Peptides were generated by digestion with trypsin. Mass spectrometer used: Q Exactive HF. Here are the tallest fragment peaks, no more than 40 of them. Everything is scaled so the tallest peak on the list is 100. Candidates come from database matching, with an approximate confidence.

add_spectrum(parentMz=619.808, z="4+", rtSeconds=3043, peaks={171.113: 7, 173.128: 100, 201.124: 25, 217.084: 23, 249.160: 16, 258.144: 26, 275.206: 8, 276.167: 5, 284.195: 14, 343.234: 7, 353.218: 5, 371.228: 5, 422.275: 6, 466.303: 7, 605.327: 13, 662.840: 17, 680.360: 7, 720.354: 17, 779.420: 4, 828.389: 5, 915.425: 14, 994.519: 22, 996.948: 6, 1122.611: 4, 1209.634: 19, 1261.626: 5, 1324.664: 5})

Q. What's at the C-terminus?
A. Lysine (K).

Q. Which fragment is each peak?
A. 275.21 (y2); 422.28 (y3); 680.36 (y5); 779.42 (y6); 994.52 (y8); 1122.61 (y9); 1209.63 (y10); 605.33 (y10++); 1324.66 (y11); 662.84 (y11++); 720.35 (y12++); 828.39 (y14++); 915.43 (y16++); 996.95 (y17++); 201.12 (b2); 258.14 (b3); 371.23 (b4); 353.22 (b4-H2O); 466.30 (b5-H2O); 173.13 (a2); 343.23 (a4); 171.11 (internal GI); 276.17 (internal FK); 284.20 (internal GIL)

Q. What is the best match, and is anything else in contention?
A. TVGILYSSSEDN[+0.9840]SKSQVEEFKK
Match probability: 99%
Not ruled out: -

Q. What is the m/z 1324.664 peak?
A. The identity of the m/z 1324.664 peak is y11: the last 11 residues (NSKSQVEEFKK), charge 1+.

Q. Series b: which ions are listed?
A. b2, b3 and b4.

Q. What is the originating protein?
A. ABC transporter substrate-binding protein (IGS65_001420, A0AAX1K2Z9), residues 171 to 192.

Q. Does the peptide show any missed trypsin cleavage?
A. 2 in total, after K14 and K21.